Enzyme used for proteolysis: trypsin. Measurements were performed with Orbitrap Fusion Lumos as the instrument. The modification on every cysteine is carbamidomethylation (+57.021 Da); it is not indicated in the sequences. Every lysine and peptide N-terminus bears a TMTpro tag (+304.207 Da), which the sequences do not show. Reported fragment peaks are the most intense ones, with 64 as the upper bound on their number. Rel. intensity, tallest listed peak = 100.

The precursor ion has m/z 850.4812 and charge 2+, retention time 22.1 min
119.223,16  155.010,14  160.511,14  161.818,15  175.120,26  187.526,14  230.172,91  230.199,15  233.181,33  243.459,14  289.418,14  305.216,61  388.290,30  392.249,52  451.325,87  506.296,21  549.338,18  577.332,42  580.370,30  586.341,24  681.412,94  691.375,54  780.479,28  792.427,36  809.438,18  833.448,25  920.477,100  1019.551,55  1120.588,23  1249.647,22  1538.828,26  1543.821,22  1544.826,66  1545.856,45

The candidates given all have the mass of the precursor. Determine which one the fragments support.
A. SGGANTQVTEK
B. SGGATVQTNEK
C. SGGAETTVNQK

Which one? A, SGGANTQVTEK. Totals of matched b and y ions: 13 for A, 7 for B and 5 for C.

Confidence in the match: confident, 99%
Annotated peaks: 305.22 = whole tag; 392.25 = b1; 451.33 = y1; 506.30 = b3; 549.34 = a4; 577.33 = b4; 580.37 = y2; 681.41 = y3; 691.38 = b5; 780.48 = y4; 792.43 = b6; 920.48 = b7; 1019.55 = b8; 1120.59 = b9; 1249.65 = b10